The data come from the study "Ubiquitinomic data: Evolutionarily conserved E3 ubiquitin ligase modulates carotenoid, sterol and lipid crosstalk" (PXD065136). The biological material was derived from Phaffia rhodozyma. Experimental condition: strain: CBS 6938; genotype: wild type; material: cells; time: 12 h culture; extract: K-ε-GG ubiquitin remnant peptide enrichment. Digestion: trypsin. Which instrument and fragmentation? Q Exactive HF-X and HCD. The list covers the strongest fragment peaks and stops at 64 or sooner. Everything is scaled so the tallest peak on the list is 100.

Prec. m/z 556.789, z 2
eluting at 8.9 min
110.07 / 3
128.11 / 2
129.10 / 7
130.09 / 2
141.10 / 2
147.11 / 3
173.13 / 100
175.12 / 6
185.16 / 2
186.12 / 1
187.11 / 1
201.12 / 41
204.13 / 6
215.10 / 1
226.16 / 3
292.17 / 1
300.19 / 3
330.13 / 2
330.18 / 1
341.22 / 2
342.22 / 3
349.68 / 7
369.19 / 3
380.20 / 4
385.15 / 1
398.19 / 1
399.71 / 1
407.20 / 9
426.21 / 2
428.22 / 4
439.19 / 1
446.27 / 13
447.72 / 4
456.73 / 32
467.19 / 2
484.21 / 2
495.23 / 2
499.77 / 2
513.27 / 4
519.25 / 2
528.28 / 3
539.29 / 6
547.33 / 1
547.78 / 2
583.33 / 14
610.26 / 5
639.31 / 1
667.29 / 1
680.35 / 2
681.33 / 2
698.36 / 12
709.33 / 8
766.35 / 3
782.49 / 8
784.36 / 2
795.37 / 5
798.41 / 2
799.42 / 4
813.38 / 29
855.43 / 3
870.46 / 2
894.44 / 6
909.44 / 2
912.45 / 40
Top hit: TVVDDHK[GG]GK, high
PTMs: a diglycine remnant of ubiquitin on K7
Elemental formula: C46H77N15O17
Explained intensity: 81%
Cleavages seen: 7 of 8
From protein: Uncharacterized conserved protein (A0A0F7SU80)
Organism: Phaffia rhodozyma
Precursor neutral mass: 1111.563 Da
Annotation:
110.07  imm H
129.10  y1-H2O
130.09  y1-NH3
147.11  y1
173.13  a2
186.12  y2-H2O
187.11  y2-NH3
201.12  b2
204.13  y2
215.10  internal VD
292.17  y4²⁺
300.19  b3
330.13  internal VDD
349.68  y5²⁺
380.20  internal HK[GG]
398.19  y6-H2O²⁺
407.20  y6²⁺
446.27  y3
447.72  y7-H2O²⁺
456.73  y7²⁺
467.19  internal VDDH
495.23  internal DHK[GG]
547.78  precursor-H2O²⁺
583.33  y4
610.26  internal DDHK[GG]
680.35  y5-H2O
681.33  y5-NH3
698.36  y5
795.37  y6-H2O
813.38  y6
894.44  y7-H2O
909.44  b7
912.45  y7